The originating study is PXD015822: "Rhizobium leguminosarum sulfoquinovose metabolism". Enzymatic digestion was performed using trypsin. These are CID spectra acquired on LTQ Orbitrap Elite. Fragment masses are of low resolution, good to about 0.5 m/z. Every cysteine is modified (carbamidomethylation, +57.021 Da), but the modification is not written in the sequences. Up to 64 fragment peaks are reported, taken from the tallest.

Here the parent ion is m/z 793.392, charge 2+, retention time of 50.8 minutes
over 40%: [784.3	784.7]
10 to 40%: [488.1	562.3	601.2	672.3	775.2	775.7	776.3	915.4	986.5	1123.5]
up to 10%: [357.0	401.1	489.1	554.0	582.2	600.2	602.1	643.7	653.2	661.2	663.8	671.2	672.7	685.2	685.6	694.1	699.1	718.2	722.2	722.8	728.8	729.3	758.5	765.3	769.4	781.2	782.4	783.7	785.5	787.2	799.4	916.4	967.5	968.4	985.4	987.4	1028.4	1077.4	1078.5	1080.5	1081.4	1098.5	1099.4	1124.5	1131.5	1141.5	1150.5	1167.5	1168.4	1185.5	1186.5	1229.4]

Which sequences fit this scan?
{"ELGYHAQWLSPER": "99%"}

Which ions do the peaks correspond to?
401.1 y(3); 488.1 y(4); 489.1 y(4) isotope; 562.3 y(9)^2; 582.2 b(5)-H2O; 600.2 b(5); 601.2 y(5); 602.1 y(5) isotope; 643.7 y(10)^2; 653.2 b(6)-H2O; 671.2 b(6); 672.3 y(11)^2; 728.8 y(12)^2; 769.4 y(6)-H2O; 781.2 b(7)-H2O; 784.3 precursor-H2O^2; 787.2 y(6); 799.4 b(7); 915.4 y(7); 916.4 y(7) isotope; 985.4 b(8); 986.5 y(8); 987.4 y(8) isotope; 1080.5 b(9)-H2O; 1098.5 b(9); 1099.4 b(9) isotope; 1123.5 y(9); 1124.5 y(9) isotope; 1167.5 b(10)-H2O; 1185.5 b(10); 1186.5 b(10) isotope

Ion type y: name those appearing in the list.
y3, y4, y5, y6, y7, y8, y9, y10, y11 and y12.

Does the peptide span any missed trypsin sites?
None.